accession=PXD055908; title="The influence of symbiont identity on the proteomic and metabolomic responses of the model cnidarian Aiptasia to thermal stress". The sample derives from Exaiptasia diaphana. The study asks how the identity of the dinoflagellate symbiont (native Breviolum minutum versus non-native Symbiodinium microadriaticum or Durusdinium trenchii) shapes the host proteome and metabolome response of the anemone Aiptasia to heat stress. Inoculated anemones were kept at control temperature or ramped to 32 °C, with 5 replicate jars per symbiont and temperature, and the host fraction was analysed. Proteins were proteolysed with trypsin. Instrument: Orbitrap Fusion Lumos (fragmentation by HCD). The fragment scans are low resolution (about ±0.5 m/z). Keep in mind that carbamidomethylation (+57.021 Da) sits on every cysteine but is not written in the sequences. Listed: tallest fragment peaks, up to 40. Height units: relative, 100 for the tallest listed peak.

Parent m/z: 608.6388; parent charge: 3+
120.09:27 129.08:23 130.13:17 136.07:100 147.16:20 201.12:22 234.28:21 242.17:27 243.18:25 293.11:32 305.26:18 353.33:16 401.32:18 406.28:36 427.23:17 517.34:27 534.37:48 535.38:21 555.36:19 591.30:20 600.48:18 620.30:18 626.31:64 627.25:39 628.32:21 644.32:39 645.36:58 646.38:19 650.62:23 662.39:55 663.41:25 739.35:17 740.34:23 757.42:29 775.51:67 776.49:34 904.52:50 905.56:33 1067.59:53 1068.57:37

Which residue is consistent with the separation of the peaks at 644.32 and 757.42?
The spacing of 113.10 matches leucine or isoleucine (L/I), whose residue mass is 113.08.

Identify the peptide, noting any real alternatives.
ESLENALYELQQTASK, probability 0.99

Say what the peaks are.
129.08 -> y1-H2O, 136.07 -> imm(Y), 147.16 -> y1, 234.28 -> y2, 305.26 -> y3, 406.28 -> y4, 517.34 -> y5-NH3, 534.37 -> y5, 535.38 -> y5 isotope, 555.36 -> b5-H2O, 591.30 -> y10++, 626.31 -> y11++ or b6-H2O, 644.32 -> b6, 645.36 -> y6-NH3 or b11++, 662.39 -> y6, 663.41 -> y6 isotope, 740.34 -> b7-NH3, 757.42 -> b7, 775.51 -> y7, 776.49 -> y7 isotope, 904.52 -> y8, 905.56 -> y8 isotope, 1067.59 -> y9, 1068.57 -> y9 isotope

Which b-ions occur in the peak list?
b6 and b7.

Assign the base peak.
Assignment for m/z 136.07: imm(Y), i.e. the immonium ion of tyrosine.